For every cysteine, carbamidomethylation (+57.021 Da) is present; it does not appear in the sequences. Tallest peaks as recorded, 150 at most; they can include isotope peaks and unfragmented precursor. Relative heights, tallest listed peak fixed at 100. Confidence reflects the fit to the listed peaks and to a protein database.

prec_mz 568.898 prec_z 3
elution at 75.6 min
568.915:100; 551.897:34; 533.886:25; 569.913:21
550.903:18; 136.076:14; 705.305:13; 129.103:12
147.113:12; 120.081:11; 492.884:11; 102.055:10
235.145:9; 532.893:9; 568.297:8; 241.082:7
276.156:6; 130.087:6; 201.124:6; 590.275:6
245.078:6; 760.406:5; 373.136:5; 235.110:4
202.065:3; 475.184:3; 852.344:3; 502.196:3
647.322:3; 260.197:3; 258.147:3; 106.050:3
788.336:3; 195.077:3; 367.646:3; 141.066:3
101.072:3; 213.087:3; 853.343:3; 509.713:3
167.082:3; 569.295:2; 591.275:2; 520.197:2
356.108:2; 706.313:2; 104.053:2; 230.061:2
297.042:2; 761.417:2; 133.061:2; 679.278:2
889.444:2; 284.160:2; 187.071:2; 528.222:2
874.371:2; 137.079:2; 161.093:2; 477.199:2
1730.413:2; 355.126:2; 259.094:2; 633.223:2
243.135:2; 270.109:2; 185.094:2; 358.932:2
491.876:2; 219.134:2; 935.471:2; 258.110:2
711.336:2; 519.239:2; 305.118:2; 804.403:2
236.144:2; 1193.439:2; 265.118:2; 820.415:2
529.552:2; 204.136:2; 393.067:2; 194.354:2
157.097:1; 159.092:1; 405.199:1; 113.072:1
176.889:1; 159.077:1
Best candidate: QEDFMTTM[+15.9949]DANEEK
Conf.: very strong, 99%
Mods: oxidation on M8
Matched intensity: 25%
Backbone bonds with an ion: 11 of 13
Precursor neutral mass: 1703.672 Da
Order not shown by the fragments: Q1-E2, M5-T6
Peak annotations: 101.07 a1, 102.06 immonium E, 104.05 immonium M, 120.08 immonium F, 129.10 y1-18, 130.09 y1-17, 147.11 y1, 241.08 b2-17, 258.11 b2, 258.15 y2-18, 276.16 y2, 355.13 b3-18, 356.11 b3-17, 373.14 b3, 405.20 y3, 477.20 y8^2+, 502.20 b4-18, 519.24 y4, 520.20 b4, 590.28 y5, 591.28 y5 13C, 705.31 y6, 706.31 y6 13C, 852.34 y7, 853.34 y7 13C

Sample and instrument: Sample organism: Homo sapiens. Experimental condition: material: colorectal tissue, microdissected cells (FFPE); clinical group: adenoma. Cleavage enzyme: trypsin. Fragmentation mode: HCD.